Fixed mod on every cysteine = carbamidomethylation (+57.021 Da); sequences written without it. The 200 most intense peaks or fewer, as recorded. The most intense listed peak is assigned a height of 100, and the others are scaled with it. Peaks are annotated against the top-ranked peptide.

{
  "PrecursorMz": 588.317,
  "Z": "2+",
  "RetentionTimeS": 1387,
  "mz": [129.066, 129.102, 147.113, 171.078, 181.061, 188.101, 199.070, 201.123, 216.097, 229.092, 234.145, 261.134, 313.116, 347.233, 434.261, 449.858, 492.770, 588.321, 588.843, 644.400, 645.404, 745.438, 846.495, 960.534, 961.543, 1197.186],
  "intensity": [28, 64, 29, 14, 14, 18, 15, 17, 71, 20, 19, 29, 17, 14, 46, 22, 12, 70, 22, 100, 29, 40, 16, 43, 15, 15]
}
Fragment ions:
147.113 → y_1 +K
234.145 → y_2 +S
347.233 → y_3 +L
434.261 → y_4 +S
644.400 → y_6 +PI
745.438 → y_7 +T
846.495 → y_8 +T
960.534 → y_9 +N
216.097 → b_2 +TN
129.102 → y_1-H2O
199.070 → b_2-NH3
313.116 → b_3-NH3
188.101 → a_2
588.321 → prec^2
201.123 → internal-IS
229.092 → internal-NN
645.404 → y_6 iso1
961.543 → y_9 iso1
Proposed peptide: TNNTTPISLSK
ID confidence: high
Modified residues: none
Chemical formula: C49H86N14O19
Explained intensity: 80%
Bonds covered: 8 of 10
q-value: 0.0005
Observed mass: 1174.619 Da
Order not shown by the fragments: T1-N2, P6-I7

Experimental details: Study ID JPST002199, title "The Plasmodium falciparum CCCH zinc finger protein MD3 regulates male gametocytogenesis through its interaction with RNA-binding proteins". Conditions of this sample: organism: Plasmodium falciparum. Peptides were generated by digestion with trypsin. The data were collected using HCD fragmentation.